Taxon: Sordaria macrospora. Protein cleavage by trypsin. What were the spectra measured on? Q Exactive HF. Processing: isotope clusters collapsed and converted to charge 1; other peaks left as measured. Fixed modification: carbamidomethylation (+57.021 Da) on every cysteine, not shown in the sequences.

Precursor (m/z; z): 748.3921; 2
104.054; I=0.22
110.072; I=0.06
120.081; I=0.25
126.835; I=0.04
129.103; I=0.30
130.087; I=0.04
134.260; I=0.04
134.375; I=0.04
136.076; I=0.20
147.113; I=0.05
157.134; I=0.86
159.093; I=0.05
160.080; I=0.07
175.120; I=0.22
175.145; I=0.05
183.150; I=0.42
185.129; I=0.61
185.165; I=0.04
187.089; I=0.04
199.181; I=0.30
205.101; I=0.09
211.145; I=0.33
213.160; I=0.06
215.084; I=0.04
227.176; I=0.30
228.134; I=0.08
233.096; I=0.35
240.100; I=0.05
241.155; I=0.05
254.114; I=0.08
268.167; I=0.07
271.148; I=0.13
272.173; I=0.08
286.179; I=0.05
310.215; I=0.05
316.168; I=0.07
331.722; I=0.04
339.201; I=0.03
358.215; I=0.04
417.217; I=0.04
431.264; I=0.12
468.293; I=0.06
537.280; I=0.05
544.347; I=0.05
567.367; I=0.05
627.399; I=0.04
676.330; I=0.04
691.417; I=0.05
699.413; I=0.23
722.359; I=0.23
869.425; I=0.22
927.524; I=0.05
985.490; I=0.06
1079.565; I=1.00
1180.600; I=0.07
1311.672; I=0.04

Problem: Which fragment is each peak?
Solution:
* 175.120 = y1 +R
* 537.280 = y4 +AYQ
* 722.359 = y6 +GQ
* 869.425 = y7 +F
* 1079.565 = y9 +PL
* 1180.600 = y10 +T
* 1311.672 = y11 +M
* 185.129 = b2 +AI
* 316.168 = b3 +M
* 417.217 = b4 +T
* 157.134 = a2
* 183.150 = internal PL-CO
* 205.101 = internal MT-CO
* 211.145 = internal PL
* 215.084 = internal MT-H2O
* 233.096 = internal MT
* 358.215 = internal PLF
* 104.054 = immonium M
* 120.081 = immonium F
* 136.076 = immonium Y

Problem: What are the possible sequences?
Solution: AIMTPLFGQAYQR - 99%

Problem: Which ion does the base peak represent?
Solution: The annotation at m/z 1079.565 is y9, which stands for the last 9 residues (PLFGQAYQR), charge 1+.

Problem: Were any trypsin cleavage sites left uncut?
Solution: No.

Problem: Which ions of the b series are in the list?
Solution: b2, b3 and b4.